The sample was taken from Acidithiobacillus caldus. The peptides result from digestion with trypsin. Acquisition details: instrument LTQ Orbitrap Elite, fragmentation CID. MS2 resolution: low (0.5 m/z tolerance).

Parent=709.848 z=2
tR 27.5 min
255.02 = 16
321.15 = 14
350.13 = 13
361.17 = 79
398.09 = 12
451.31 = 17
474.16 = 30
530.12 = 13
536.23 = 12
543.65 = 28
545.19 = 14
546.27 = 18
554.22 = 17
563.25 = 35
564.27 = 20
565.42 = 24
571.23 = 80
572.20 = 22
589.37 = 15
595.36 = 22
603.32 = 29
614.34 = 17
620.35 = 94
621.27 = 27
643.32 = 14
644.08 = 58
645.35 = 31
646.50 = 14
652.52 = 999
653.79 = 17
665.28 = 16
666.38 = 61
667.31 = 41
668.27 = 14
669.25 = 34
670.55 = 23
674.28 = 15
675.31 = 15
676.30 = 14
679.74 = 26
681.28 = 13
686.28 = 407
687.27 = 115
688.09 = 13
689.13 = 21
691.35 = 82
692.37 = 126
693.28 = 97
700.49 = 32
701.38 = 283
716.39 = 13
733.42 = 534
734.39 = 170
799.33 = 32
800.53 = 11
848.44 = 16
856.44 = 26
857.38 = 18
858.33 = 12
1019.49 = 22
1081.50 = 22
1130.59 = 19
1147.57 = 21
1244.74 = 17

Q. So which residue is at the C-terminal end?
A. Arginine, symbol R.

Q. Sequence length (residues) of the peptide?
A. 12 residues long.

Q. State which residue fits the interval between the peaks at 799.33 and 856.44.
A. Observed difference: 57.11. Matching residue: glycine (G). Residue mass: 57.02.

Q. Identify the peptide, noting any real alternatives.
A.
1) DRQGNDIGPQYR 99%

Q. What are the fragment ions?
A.
mz,ion
563.25,y4
565.42,y10-H2O^2
571.23,b5
572.20,b5+i
603.32,y5-NH3
620.35,y5
621.27,y5+i
652.52,y11^2
669.25,b6-NH3
686.28,b6
687.27,b6+i
733.42,y6
734.39,y6+i
799.33,b7
800.53,b7+i
856.44,b8
857.38,b8+i
1019.49,y9
1081.50,b10
1147.57,y10